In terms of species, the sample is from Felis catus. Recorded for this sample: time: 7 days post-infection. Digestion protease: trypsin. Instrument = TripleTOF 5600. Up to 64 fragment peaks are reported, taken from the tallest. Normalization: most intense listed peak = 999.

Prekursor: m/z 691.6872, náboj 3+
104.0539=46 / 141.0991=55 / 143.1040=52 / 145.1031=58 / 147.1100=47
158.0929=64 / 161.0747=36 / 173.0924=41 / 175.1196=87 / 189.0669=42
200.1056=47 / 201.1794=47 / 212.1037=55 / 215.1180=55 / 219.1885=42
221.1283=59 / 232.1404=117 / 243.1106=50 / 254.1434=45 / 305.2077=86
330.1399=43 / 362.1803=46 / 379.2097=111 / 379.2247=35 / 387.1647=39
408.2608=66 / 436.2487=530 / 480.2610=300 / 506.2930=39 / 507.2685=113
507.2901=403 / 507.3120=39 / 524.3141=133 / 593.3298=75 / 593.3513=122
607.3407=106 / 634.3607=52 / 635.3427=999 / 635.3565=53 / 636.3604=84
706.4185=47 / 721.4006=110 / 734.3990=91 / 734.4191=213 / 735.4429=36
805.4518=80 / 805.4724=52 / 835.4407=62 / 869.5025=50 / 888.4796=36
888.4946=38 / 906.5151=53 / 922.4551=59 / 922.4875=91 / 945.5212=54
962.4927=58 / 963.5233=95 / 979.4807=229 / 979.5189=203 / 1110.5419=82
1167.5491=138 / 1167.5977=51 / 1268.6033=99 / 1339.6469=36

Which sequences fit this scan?
[+304.2054]-MAQVATGMGSNQITFGR
Confidence in the match: 99%

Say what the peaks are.
y1 at 175.12, y2 at 232.14, y3 at 379.21, y4 at 480.26, y5 at 593.35, y6 at 721.40, y7 at 835.44, y8 at 922.49, y9 at 979.48, y10 at 1110.54, y11 at 1167.55, y12 at 1268.60, y13 at 1339.65, b1 at 436.25, b2 at 507.29, b3 at 635.34, b4 at 734.42, b5 at 805.45, b6 at 906.52, b7 at 963.52, y1-NH3 at 158.09, y2-NH3 at 215.12, y3-NH3 at 362.18, b6-H2O at 888.49, b7-H2O at 945.52, a1 at 408.26, a4 at 706.42, int AT at 173.09, int NQ at 243.11, int SNQ at 330.14, int GSNQ at 387.16, imm M at 104.05

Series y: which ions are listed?
y1, y2, y3, y4, y5, y6, y7, y8, y9, y10, y11, y12 and y13.

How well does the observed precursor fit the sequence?
A theoretical m/z of 691.6889 puts the error at -2.5 ppm.